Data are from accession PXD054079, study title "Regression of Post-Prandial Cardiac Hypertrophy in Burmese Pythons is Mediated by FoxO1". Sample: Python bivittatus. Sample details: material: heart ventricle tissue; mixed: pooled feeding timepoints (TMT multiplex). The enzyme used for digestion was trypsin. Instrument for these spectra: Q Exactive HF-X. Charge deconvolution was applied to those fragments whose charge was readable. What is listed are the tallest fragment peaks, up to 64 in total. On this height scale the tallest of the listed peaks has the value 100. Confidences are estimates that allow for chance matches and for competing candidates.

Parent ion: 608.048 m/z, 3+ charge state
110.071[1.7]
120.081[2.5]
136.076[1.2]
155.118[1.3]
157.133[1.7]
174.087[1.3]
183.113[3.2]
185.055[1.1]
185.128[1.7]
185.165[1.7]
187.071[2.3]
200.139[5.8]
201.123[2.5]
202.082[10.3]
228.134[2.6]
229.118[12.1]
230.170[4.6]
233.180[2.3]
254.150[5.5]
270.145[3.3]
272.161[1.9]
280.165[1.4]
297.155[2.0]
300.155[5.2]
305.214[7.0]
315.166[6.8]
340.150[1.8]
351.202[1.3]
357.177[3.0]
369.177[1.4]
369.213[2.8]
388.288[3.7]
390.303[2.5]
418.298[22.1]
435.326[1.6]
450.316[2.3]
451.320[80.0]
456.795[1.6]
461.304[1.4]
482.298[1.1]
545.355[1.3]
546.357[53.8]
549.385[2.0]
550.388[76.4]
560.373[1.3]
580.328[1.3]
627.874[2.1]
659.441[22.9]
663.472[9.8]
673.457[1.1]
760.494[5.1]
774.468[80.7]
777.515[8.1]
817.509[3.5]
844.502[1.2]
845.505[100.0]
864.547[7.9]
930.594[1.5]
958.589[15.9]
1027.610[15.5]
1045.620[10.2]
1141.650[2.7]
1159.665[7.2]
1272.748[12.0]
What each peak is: 451.320 (y1); 550.388 (y2); 663.472 (y3); 777.515 (y4); 864.547 (y5); 418.298 (b1); 546.357 (b2); 659.441 (b3); 774.468 (b4); 845.505 (b5); 958.589 (b6); 1045.620 (b7); 1159.665 (b8); 1272.748 (b9); 760.494 (y4-NH3); 1027.610 (b7-H2O); 1141.650 (b8-H2O); 390.303 (a1); 817.509 (a5); 930.594 (a6); 157.133 (int(AL-CO)); 174.087 (int(SN-CO)); 183.113 (int(LS-H2O)); 185.128 (int(AL)); 187.071 (int(DA)); 200.139 (int(NL-CO)); 201.123 (int(LS)); 202.082 (int(SN)); 228.134 (int(NL)); 229.118 (int(LD)); 254.150 (int(ALS-H2O)); 272.161 (int(ALS)); 297.155 (int(LSN-H2O)); 300.155 (int(LDA)); 315.166 (int(LSN)); 357.177 (int(QLD)); 305.214 (intact tag)
Peptide: [TMTpro]-LQLDALSNLVK[TMTpro]
Confidence: firm
Not ruled out: none in contention
Elemental formula: C70[13C]14H146N16[15N]4O23; Protein's organism: Python bivittatus; Neutral mass: 1821.122 Da; Order not fixed by the main ion series: none